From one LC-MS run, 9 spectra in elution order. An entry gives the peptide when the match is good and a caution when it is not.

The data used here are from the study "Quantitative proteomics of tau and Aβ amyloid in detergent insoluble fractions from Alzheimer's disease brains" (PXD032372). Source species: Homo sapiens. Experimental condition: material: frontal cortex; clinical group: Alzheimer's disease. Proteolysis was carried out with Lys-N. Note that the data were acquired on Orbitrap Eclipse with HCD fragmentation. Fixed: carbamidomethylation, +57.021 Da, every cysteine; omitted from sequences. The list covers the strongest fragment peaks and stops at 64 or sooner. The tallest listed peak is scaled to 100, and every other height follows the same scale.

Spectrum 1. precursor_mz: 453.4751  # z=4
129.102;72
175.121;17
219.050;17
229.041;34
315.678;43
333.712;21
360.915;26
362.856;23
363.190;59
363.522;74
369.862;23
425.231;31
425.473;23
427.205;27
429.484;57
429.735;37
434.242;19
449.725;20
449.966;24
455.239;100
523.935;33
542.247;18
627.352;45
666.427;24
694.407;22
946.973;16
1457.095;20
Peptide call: unassigned

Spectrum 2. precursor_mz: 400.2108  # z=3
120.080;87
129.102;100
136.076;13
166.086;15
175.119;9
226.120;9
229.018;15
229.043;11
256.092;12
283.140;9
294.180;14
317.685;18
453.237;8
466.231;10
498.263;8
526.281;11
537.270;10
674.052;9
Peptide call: KRTEFAGDKF - fairly confident, 90%
Identified fragments: 166.09 (y1), 294.18 (y2), 466.23 (y4), 537.27 (y5), 498.26 (b4-NH3), 120.08 (F immonium)

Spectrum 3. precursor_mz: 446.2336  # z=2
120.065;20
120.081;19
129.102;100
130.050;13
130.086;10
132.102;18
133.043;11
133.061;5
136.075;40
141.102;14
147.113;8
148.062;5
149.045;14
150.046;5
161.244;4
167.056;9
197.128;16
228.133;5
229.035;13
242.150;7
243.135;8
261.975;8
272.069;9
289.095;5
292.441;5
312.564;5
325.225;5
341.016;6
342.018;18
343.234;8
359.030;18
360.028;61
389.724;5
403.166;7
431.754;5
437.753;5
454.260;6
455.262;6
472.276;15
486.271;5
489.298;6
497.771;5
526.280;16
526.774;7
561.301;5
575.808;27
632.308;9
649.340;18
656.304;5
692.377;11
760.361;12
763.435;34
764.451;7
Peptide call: KLTECQL - leaning, 75%
Identified fragments: 132.10 (y1), 343.23 (b3), 472.28 (b4), 632.31 (b5), 760.36 (b6), 242.15 (y2-H2O), 243.14 (y2-NH3), 403.17 (y3-NH3), 325.23 (b3-H2O), 133.04 (C(cam) immonium)

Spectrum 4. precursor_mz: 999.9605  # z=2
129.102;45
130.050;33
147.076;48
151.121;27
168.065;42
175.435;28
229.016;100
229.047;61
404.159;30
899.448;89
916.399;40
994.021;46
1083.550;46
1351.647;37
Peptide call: KELGGLEGDPSPEEDEGIQ - tentative, 60%
Identified fragments: 147.08 (y1), 916.40 (y8), 899.45 (b9), 1083.55 (b11), 130.05 (y1-NH3)

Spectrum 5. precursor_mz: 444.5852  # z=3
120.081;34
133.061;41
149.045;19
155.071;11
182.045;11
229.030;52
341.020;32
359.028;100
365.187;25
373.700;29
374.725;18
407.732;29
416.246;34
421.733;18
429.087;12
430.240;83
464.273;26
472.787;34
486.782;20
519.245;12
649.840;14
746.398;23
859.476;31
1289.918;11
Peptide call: KREGFQLLLNN - fairly confident, 90%
Identified fragments: 133.06 (y1), 746.40 (b6), 373.70 (b6^2), 859.48 (b7), 430.24 (b7^2), 486.78 (b8^2), 365.19 (b6-NH3^2), 421.73 (b7-NH3^2), 120.08 (F immonium)

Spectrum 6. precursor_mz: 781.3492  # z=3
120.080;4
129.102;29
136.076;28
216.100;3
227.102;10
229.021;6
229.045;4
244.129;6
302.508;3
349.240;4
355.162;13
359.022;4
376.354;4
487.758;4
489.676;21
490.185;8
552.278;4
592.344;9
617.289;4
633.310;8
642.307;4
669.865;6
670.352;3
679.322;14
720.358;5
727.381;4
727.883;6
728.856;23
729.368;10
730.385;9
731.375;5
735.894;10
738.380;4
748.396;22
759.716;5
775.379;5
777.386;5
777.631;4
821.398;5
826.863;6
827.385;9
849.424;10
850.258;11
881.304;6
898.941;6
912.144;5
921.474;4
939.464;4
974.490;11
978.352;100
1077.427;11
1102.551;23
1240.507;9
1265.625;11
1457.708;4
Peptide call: no reliable match

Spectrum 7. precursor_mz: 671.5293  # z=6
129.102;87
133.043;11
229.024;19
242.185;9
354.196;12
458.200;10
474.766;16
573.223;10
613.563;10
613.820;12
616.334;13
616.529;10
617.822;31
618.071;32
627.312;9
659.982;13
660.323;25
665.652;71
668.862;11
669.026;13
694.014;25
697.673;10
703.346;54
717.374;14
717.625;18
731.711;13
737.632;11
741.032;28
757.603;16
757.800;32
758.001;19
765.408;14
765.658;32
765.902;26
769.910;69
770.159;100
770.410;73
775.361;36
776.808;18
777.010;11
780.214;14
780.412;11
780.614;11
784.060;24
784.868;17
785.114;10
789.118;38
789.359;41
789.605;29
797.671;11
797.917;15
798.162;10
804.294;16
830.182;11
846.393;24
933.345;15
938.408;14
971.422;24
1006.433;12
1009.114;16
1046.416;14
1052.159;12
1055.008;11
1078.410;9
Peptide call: KLAAGHELQPLAIVDQRPSSRASSRASSRPRPDDLEI - tentative, 60%
Identified fragments: 242.19 (b2), 354.20 (b7^2), 474.77 (b9^2)

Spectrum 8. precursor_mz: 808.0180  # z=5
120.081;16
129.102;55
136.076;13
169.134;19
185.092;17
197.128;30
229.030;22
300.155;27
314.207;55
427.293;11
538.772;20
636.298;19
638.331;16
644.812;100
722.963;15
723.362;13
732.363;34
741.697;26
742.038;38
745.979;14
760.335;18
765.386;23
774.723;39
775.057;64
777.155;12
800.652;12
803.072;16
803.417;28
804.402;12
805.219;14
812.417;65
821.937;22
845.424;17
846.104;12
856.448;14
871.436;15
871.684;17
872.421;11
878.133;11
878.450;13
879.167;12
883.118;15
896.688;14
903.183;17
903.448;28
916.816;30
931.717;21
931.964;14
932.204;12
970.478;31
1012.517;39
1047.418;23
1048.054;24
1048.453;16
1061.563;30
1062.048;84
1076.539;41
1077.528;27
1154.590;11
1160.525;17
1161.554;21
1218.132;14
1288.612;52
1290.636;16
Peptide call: KLTADFREDPDPRKVNLGVGAYRTDDCHPWVLPVV - tentative, 60%
Identified fragments: 314.21 (y3), 427.29 (y4), 916.82 (y24^3), 1076.54 (b9), 538.77 (b9^2), 1288.61 (b11), 644.81 (b11^2), 636.30 (b11-NH3^2), 120.08 (F immonium), 136.08 (Y immonium)

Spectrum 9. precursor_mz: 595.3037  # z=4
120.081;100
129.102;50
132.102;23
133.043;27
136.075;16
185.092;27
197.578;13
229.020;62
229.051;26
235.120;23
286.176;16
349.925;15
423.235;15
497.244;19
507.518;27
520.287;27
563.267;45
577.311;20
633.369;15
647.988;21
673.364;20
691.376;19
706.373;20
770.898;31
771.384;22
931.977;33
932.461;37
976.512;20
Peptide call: KHIHSCFTNISCFLLPHPGL - fairly confident, 90%
Identified fragments: 132.10 (y1), 286.18 (y3), 423.24 (y4), 520.29 (y5), 633.37 (y6), 563.27 (b9^2), 497.24 (b8-H2O^2), 120.08 (F immonium), 133.04 (C(cam) immonium)